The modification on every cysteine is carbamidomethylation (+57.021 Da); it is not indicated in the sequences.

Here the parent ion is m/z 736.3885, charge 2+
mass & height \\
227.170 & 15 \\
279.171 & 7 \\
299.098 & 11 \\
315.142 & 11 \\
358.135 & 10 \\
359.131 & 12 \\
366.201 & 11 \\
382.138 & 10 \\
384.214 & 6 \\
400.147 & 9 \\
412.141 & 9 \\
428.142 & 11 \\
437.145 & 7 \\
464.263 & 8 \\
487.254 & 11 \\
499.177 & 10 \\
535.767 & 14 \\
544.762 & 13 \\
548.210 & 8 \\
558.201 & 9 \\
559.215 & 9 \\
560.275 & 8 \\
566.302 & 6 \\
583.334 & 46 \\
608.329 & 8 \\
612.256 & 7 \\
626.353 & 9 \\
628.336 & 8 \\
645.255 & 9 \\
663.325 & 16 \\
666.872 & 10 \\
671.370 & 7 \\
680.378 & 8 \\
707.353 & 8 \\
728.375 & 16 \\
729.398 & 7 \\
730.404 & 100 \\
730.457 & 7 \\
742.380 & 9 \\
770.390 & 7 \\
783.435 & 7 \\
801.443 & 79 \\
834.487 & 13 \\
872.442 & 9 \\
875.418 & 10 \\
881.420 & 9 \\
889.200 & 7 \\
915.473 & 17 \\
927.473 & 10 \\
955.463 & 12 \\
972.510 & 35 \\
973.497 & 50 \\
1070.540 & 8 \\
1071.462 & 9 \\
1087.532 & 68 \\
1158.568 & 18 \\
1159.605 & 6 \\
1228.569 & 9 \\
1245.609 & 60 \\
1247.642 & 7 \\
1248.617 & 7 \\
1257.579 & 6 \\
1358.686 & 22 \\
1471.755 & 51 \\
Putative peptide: LLSADGNAFSLAHR (firm)
PTMs: none; Formula: C64H102N20O20; Monoisotopic mass: 1470.7579 Da; Explained intensity: 48%; Protein: 1-phosphatidylinositol 4,5-bisphosphate phosphodiesterase delta-1 (Plcd1, Q8R3B1); Residues: 279-292; Protein's organism: Mus musculus; Precursor neutral mass: 1470.762 Da; Specificity: one end was not made by the enzyme
Identified fragments:
m/z 358.135: int. ADGN
m/z 535.767: y10-NH3^2
m/z 566.302: y5-NH3
m/z 583.334: y5
m/z 730.404: y6
m/z 742.380: b8
m/z 783.435: y7-H2O
m/z 801.443: y7
m/z 915.473: y8
m/z 972.510: y9
m/z 1087.532: y10
m/z 1158.568: y11
m/z 1228.569: y12-NH3
m/z 1245.609: y12
m/z 1358.686: y13

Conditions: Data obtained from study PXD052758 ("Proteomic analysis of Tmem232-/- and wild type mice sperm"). The sample derives from Mus musculus. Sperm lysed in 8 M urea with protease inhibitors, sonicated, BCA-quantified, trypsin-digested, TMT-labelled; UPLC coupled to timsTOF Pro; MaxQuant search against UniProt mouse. Recorded for this sample: material: sperm from caudal epididymis; time: 8 weeks old; multiplexed genotypes: Tmem232 knockout and wild type. The peptides come from proteins digested with trypsin. Instrument: timsTOF Pro. Note that fragments of known charge are reported as if singly charged.